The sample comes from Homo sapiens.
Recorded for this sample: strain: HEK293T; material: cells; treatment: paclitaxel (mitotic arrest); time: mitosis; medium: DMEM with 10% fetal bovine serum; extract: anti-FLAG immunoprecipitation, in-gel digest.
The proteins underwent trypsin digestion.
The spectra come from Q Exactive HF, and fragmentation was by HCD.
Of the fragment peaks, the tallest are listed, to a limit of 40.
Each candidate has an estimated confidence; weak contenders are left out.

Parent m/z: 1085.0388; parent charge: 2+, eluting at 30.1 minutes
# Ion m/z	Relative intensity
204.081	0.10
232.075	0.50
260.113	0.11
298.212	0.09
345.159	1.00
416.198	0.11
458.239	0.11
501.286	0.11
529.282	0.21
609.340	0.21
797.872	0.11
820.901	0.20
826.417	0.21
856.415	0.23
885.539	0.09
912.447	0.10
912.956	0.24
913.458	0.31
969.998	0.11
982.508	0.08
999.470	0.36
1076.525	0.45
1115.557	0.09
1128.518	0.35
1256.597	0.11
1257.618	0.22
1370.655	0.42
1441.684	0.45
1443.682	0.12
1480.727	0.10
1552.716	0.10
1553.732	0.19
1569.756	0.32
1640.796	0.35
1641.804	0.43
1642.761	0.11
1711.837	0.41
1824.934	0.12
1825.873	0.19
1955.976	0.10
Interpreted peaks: {"204.08": "a2+", "232.08": "b2+", "298.21": "ALL internal", "345.16": "b3+", "458.24": "b4+", "501.29": "a5+", "529.28": "b5+", "609.34": "y5+", "820.90": "y15++", "856.42": "y16++", "912.45": "y8+", "912.96": "y17++", "913.46": "b9+", "999.47": "y9+", "1076.53": "prec-NH3++", "1128.52": "y10+", "1256.60": "y11+", "1257.62": "b12+", "1370.66": "y12+", "1441.68": "y13+", "1552.72": "y14-NH3+", "1569.76": "y14+", "1640.80": "y15+", "1641.80": "y15+ iso1", "1711.84": "y16+", "1824.93": "y17+"}
Top candidate: C(cam)ALLAAQANKESSSESFISR
Estimated probability: 99%
Lower-ranked matches: none
Modified residues: carbamidomethylation on C1; Formula: C90H149N27O33S; Theoretical neutral mass: 2168.0532 Da; Error: +4.5 ppm; Cleavages seen: 12 of 19; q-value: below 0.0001; Source protein: Rabankyrin-5 (ANKFY1, Q9P2R3); Organism: Homo sapiens; Precursor neutral mass: 2168.063 Da; Residues the ladder does not order: C1-A2, S13-E15, S16-R20